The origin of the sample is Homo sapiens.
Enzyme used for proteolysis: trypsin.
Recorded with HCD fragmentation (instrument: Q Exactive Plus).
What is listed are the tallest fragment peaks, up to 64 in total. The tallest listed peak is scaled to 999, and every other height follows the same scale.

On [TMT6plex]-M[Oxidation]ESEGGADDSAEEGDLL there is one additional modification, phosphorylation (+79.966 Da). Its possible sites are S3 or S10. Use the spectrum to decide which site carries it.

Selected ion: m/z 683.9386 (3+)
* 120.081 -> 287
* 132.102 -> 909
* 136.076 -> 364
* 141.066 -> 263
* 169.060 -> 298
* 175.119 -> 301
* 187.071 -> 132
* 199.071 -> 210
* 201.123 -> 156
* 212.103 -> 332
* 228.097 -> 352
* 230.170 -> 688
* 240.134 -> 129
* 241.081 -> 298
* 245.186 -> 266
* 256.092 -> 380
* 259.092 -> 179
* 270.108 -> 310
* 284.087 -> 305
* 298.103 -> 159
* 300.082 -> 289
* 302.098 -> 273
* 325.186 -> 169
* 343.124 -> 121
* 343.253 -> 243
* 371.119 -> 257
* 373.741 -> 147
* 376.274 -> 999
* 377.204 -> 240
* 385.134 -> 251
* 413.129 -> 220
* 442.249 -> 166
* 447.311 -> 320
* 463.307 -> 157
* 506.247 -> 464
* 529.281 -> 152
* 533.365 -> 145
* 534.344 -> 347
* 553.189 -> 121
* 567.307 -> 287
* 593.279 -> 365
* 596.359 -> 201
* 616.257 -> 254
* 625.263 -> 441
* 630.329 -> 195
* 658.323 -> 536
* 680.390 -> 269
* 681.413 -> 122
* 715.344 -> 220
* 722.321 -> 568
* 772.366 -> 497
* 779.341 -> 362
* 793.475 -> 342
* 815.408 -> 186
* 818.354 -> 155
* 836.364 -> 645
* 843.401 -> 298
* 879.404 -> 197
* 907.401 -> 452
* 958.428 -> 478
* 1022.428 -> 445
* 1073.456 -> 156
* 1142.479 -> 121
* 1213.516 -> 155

The modification sits at S10, so the peptide is [TMT6plex]-M[Oxidation]ESEGGADDS[Phospho]AEEGDLL. The ions b4 at 722.321, b6 at 836.364 and b7 at 907.401 fit S10 and not S3.

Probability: 0.99
Peak assignments: 132.10 y1 | 245.19 y2 | 377.20 b1 | 506.25 b2 | 593.28 b3 | 722.32 b4 | 779.34 b5 | 836.36 b6 | 907.40 b7 | 1022.43 b8 | 442.25 b2-CH4SO | 529.28 b3-CH4SO | 658.32 b4-CH4SO | 715.34 b5-CH4SO | 772.37 b6-CH4SO | 818.35 b6-H2O | 843.40 b7-CH4SO | 958.43 b8-CH4SO | 1073.46 b9-CH4SO | 879.40 a7 | 302.10 int. ADD | 230.17 cleaved tag